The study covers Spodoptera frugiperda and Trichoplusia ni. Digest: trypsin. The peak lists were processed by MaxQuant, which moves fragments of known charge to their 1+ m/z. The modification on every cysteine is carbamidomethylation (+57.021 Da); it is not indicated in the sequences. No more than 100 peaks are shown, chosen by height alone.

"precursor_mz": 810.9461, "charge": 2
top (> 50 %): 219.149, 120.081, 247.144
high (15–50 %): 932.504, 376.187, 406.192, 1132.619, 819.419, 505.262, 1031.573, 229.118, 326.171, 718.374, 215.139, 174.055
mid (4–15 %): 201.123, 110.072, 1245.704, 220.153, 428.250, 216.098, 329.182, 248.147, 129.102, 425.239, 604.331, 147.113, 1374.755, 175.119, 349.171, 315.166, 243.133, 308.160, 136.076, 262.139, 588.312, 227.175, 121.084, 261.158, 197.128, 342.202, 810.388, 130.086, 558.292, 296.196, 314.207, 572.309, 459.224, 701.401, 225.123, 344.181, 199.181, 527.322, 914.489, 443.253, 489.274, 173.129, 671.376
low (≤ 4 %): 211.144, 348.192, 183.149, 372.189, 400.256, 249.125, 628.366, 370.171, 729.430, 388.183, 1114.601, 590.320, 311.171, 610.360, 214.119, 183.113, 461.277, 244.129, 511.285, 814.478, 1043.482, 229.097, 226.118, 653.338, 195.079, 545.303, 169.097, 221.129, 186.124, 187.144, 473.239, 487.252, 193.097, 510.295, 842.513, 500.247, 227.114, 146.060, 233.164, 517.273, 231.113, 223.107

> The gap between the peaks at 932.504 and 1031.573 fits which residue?
The distance between the peaks is 99.069, which fits the residue mass of valine (V), 99.068.

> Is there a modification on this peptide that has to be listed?
No.

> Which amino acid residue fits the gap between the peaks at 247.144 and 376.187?
Between the peaks lies a gap of 129.043, matching glutamate (E), for which the residue mass is 129.043.

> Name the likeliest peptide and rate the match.
FVELTVLTNVVGSDK
Posterior probability: 0.99

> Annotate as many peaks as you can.
147.113: y(1) | 262.139: y(2) | 349.171: y(3) | 406.192: y(4) | 505.262: y(5) | 604.331: y(6) | 718.374: y(7) | 819.419: y(8) | 932.504: y(9) | 1031.573: y(10) | 1132.619: y(11) | 1245.704: y(12) | 1374.755: y(13) | 247.144: b(2) | 376.187: b(3) | 489.274: b(4) | 590.320: b(5) | 129.102: y(1)-H2O | 130.086: y(1)-NH3 | 244.129: y(2)-H2O | 388.183: y(4)-H2O | 487.252: y(5)-H2O | 914.489: y(9)-H2O | 1114.601: y(11)-H2O | 572.309: b(5)-H2O | 671.376: b(6)-H2O | 219.149: a(2) | 348.192: a(3) | 461.277: a(4) | 173.129: int TV-CO | 183.113: int TV-H2O | 186.124: int NV-CO | 187.144: int LT-CO | 197.128: int LT-H2O | 201.123: int TV | 214.119: int NV | 215.139: int LT | 216.098: int TN | 225.123: int EL-H2O | 229.118: int VE | 243.133: int EL | 296.196: int LTV-H2O | 311.171: int LTN-H2O | 314.207: int LTV | 315.166: int TNV | 326.171: int ELT-H2O | 329.182: int LTN | 342.202: int VEL | 344.181: int ELT | 428.250: int VLTN | 443.253: int VELT | 120.081: immonium F | 121.084: immonium F M+1 | 220.153: a(2) M+1 | 248.147: b(2) M+1